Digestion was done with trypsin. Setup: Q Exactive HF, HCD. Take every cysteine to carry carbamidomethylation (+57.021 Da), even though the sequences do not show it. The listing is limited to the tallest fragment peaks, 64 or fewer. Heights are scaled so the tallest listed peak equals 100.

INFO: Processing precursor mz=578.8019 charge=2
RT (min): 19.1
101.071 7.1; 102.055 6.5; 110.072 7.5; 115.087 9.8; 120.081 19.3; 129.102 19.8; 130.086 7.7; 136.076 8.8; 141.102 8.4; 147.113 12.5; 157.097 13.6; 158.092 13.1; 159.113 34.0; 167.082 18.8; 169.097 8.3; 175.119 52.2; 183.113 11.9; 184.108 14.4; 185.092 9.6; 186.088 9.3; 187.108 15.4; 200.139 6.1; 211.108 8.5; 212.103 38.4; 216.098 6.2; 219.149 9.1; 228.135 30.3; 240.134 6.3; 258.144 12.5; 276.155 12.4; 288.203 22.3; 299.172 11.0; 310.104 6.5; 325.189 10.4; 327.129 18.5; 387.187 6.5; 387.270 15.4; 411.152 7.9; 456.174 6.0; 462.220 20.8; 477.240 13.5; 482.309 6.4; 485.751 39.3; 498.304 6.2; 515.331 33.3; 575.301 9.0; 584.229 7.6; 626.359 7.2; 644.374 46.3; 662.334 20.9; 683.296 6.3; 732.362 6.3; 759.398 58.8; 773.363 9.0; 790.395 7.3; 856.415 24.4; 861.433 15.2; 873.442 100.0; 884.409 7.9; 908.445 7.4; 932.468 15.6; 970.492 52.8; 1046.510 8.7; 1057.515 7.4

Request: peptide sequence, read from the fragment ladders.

The precursor has m/z 578.8019 and charge 2+, which gives a neutral mass of 1155.589 Da.

With water plus a proton (19.018) as the starting point, the y ladder from the C-terminus reads:
y1 175.119: +156.101 = R
y2 288.203: +113.084 = L/I
y3 387.270: +99.067 = V
y4 515.331: +128.061 = Q
y5 644.374: +129.043 = E
y6 759.398: +115.024 = D
y7 873.442: +114.044 = N
y8 970.492: +97.050 = P
MH+ - last y ion: 186.10 = a mass that would fit S + V

So far the sequence reads <gap 186.10>PNDEQVLR, with masses in place of the unread parts. Any L could be I.

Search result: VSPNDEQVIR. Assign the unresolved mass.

186.10 = VS (calculated 186.100)
Peptide mass: 1155.588 Da (calculated).

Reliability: 99%
Ion assignments: 175.119 (y1), 288.203 (y2), 387.270 (y3), 515.331 (y4), 644.374 (y5), 759.398 (y6), 873.442 (y7), 970.492 (y8), 485.751 (y8²⁺), 187.108 (b2), 158.092 (y1-NH3), 498.304 (y4-NH3), 626.359 (y5-H2O), 856.415 (y7-NH3), 477.240 (y8-NH3²⁺), 169.097 (b2-H2O), 159.113 (a2), 157.097 (SP-CO internal), 167.082 (SP-H2O internal), 184.108 (PN-CO internal), 185.092 (SP internal), 200.139 (QV-CO internal), 212.103 (PN internal), 228.135 (QV internal), 327.129 (PND internal), 456.174 (PNDE internal), 584.229 (PNDEQ internal), 683.296 (PNDEQV internal), 101.071 (imm(Q)), 102.055 (imm(E))